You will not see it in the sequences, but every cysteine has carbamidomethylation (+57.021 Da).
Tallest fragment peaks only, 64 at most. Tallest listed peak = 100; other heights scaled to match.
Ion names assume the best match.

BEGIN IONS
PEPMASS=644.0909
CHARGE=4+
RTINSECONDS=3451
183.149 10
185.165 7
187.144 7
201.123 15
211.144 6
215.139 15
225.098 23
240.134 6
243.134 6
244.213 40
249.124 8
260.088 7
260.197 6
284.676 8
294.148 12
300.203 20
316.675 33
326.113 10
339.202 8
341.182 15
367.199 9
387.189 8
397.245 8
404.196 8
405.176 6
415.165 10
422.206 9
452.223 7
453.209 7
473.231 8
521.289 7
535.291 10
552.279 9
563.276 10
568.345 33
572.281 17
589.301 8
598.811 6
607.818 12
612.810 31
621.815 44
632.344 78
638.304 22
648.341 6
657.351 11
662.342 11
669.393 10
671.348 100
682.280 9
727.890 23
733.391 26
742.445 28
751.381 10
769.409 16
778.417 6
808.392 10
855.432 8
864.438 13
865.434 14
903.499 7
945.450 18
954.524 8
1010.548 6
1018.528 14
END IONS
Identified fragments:
| m/z | ion |
|---|---|
| 294.148 | y2 |
| 422.206 | y3 |
| 535.291 | y4 |
| 632.344 | y5 |
| 316.675 | y5++ |
| 733.391 | y6 |
| 367.199 | y6++ |
| 903.499 | y8 |
| 1018.528 | y9 |
| 225.098 | b2 |
| 453.209 | b4 |
| 552.279 | b5 |
| 808.392 | b8 |
| 945.450 | b9 |
| 473.231 | b9++ |
| 572.281 | b11++ |
| 621.815 | b12++ |
| 671.348 | b13++ |
| 727.890 | b14++ |
| 778.417 | b15++ |
| 864.438 | b17++ |
| 404.196 | y3-H2O |
| 405.176 | y3-NH3 |
| 568.345 | y5-CH4SO |
| 284.676 | y5-CH4SO++ |
| 669.393 | y6-CH4SO |
| 954.524 | y9-CH4SO |
| 563.276 | b11-H2O++ |
| 612.810 | b12-H2O++ |
| 662.342 | b13-H2O++ |
| 769.409 | b15-H2O++ |
| 855.432 | b17-H2O++ |
| 183.149 | internal PL-CO |
| 187.144 | internal IT-CO |
| 201.123 | internal TV |
| 211.144 | internal PL |
| 215.139 | internal IT |
| 339.202 | internal PLQ |
| 387.189 | internal ITN[+0.9840]G |
| 397.245 | internal PTVV |
Top hit: HSVEVAQGHPTVVITN[+0.9840]GLTPLQM[+15.9949]K, confident
Molecular formula: C112H185N31O36S | Precursor mass error: +1.0 ppm | Matched intensity: 71% | Bond coverage: 17 of 23 | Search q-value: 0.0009 | Protein match: Actin, putative (EHI_008780, C4M0P2) | Protein positions: 501-524 | Precursor neutral mass: 2572.334 Da | Residues the ladder does not order: H1-S2, V3-E4, A6-G8, P10-T11, M23-K24

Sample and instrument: Sample: Entamoeba histolytica HM-1:IMSS. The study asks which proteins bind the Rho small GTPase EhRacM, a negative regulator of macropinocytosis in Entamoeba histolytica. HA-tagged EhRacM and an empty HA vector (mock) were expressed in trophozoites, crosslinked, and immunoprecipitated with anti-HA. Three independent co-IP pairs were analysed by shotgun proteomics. Sample conditions: strain: HM-1:IMSS; material: trophozoites; genotype: empty vector (pEhEx-HA mock); treatment: DSP crosslinking; medium: BIS medium; extract: anti-HA co-immunoprecipitation eluate. The proteins were cleaved with trypsin. Mass spectrometer: Orbitrap Fusion Lumos.